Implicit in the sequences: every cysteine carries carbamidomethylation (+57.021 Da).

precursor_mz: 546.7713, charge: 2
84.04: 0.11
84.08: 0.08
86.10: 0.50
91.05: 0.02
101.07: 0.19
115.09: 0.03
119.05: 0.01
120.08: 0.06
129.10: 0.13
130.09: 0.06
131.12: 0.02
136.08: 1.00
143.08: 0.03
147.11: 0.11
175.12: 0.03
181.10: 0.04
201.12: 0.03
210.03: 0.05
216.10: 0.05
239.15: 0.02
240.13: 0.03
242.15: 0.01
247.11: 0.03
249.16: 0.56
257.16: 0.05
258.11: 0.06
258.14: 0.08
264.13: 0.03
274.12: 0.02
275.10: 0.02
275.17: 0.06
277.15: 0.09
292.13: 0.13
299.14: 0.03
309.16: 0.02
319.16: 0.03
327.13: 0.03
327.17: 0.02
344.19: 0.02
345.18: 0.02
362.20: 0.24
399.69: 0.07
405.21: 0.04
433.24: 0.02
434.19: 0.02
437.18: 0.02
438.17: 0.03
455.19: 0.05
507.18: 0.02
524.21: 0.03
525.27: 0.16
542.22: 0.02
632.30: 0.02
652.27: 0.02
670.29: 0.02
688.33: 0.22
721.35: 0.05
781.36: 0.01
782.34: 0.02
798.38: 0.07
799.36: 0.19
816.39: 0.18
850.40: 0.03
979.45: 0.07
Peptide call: LYQYYSQK (prob. 0.99)
Modifications: none
Calculated monoisotopic mass: 1091.5288 Da
Mass error: -0.7 ppm
Bonds covered: 7 of 7
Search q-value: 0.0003
Taxon: Segatella baroniae
Identified fragments: imm. Q-NH3 at 84.04, imm. K-NH3 at 84.08, imm. L/I at 86.10, imm. Q at 101.07, y1-H2O+ at 129.10, y1-NH3+ at 130.09, imm. Y at 136.08, y1+ at 147.11, int SQ at 216.10, a2+ at 249.16, y2-H2O+ at 257.16, y2-NH3+ at 258.14, int YQ-CO at 264.13, y2+ at 275.17, b2+ at 277.15, int YQ at 292.13, y3-H2O+ at 344.19, y3-NH3+ at 345.18, y3+ at 362.20, y6-H2O++ at 399.69, b3+ at 405.21, int YQY at 455.19, y4+ at 525.27, int QYYS at 542.22, y5+ at 688.33, y6-H2O+ at 798.38, y6-NH3+ at 799.36, y6+ at 816.39, y7+ at 979.45

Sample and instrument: The analysed material came from Segatella baroniae B14. Recorded for this sample: strain: B14; material: cells; medium: M2-B. Enzyme: trypsin. Peptides were fragmented with HCD and the spectra were recorded on Q Exactive HF.